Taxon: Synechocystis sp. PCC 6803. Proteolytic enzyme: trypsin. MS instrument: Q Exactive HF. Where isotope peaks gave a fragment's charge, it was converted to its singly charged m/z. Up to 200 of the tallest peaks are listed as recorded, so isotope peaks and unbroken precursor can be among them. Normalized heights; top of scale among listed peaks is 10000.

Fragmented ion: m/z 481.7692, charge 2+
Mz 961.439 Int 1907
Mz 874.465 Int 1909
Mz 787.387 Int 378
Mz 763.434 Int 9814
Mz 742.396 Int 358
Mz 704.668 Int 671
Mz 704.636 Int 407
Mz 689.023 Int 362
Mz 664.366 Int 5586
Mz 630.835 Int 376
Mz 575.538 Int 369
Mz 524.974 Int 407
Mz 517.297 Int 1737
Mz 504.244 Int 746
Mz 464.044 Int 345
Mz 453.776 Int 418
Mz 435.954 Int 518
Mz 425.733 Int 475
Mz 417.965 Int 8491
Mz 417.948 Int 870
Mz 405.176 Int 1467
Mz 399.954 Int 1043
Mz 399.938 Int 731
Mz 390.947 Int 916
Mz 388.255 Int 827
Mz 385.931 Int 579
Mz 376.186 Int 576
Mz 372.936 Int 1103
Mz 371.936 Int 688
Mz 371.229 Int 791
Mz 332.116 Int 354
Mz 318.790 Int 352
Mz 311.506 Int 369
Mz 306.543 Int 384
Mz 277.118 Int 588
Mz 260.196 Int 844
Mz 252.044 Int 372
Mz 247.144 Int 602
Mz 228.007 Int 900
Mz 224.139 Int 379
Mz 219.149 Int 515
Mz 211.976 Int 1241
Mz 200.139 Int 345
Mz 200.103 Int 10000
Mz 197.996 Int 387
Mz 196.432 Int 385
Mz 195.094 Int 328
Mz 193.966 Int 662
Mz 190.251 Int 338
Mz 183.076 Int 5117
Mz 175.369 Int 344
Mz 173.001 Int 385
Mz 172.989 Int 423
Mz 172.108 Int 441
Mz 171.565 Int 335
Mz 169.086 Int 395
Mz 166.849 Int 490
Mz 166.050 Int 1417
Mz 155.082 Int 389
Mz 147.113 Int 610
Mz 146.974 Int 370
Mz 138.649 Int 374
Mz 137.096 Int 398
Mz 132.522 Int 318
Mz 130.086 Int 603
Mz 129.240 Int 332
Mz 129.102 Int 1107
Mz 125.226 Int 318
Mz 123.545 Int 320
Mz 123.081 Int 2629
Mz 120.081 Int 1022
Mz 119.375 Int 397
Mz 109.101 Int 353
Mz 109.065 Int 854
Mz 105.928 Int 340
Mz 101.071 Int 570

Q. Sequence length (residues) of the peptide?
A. It contains 8 residues.

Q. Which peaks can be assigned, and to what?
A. y1 147.113; y2 260.196; y3 388.255; y4 517.297; y5 664.366; y6 763.434; b2 200.103; y1-H2O 129.102; y1-NH3 130.086; y3-NH3 371.229; y7-NH3 874.465; b2-NH3 183.076; a2 172.108; internal VF-CO 219.149; internal VF 247.144; internal FE 277.118; internal VFE 376.186; internal FEQ 405.176; internal QVFE 504.244; imm. Q 101.071; imm. F 120.081

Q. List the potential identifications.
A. AQVFEQLK - near certain, 99%